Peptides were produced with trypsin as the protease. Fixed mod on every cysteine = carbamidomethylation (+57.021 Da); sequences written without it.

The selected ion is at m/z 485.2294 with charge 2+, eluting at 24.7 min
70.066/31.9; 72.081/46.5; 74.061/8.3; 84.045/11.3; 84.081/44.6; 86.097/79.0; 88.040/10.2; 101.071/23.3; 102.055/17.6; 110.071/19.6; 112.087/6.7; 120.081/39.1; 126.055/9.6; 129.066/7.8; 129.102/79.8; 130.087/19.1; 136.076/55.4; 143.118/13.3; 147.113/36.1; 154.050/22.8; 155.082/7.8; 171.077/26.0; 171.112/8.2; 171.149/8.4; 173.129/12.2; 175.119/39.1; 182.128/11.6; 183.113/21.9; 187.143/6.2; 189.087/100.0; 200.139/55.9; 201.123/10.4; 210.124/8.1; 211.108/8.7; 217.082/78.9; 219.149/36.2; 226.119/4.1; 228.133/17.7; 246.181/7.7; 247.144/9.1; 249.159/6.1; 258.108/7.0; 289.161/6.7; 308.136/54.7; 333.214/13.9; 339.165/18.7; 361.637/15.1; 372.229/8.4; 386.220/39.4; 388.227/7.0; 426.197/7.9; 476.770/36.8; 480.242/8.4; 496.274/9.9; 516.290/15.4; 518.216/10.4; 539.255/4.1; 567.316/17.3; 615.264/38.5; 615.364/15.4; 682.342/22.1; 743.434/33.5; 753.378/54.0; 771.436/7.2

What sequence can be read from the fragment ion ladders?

At charge 2+, a precursor m/z of 485.2294 gives a neutral mass of 968.444 Da.

y ions in order from the C-terminus, measured from water plus a proton (19.018):
y1 147.113: +128.095 = K
y2 246.181: +99.068 = V
y3 333.214: +87.033 = S
y4 496.274: +163.060 = Y
y5 567.316: +71.042 = A
y6 682.342: +115.026 = D
y7 753.378: +71.036 = A
Beyond the last y ion, up to the whole peptide (MH+): 216.07 = maybe D + T, or E + S; order not shown

Reading, N- to C-terminus: {216.07}ADAYSVK (unresolved stretches are given as masses).

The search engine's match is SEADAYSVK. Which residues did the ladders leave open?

The gap of 216.07 is SE, calculated 216.075.
Total: 968.445 Da calculated, 968.444 Da from the precursor.

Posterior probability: 99%
Peak assignments:
imm V	72.08
imm E-H2O	84.05
imm K-NH3	84.08
imm D	88.04
imm E	102.06
y1-H2O	129.10
y1-NH3	130.09
imm Y	136.08
y1	147.11
a2	189.09
b2	217.08
y2	246.18
internal ADA	258.11
y3	333.21
y4	496.27
y5	567.32
y6	682.34
y7	753.38